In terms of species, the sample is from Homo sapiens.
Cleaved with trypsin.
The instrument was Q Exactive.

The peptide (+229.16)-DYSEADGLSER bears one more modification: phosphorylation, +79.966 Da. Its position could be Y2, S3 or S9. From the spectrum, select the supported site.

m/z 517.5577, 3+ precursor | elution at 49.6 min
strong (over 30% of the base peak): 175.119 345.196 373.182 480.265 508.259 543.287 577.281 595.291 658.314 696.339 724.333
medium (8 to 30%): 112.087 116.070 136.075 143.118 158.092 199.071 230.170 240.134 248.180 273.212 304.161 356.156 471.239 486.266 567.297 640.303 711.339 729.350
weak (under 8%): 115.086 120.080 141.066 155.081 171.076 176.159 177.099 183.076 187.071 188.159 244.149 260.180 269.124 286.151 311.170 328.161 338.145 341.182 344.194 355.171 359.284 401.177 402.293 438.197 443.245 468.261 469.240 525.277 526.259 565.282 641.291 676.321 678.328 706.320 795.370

Site = S9; peptide = (+229.16)-DYSEADGLS(+79.97)ER. On the basis of b3 at 595.291, b4 at 724.333 and b5 at 795.370, the site that fits is S9, not S3. Evidence: b2 at 508.259, b3 at 595.291 and b4 at 724.333. Fits S9. Does not fit Y2.

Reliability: 0.99
Matched peaks:
- y1, 175.119
- y2, 304.161
- b1, 345.196
- b2, 508.259
- b3, 595.291
- b4, 724.333
- b5, 795.370
- y1-NH3, 158.092
- y2-H2O, 286.151
- y3-H3PO4, 373.182
- y4-H3PO4, 486.266
- y5-H3PO4, 543.287
- y6-H3PO4, 658.314
- y7-H3PO4, 729.350
- b3-H2O, 577.281
- b4-H2O, 706.320
- a2, 480.265
- a3, 567.297
- a4, 696.339
- internal AD, 187.071
- imm(R-NH3), 112.087
- imm(Y), 136.075
- whole tag, 230.170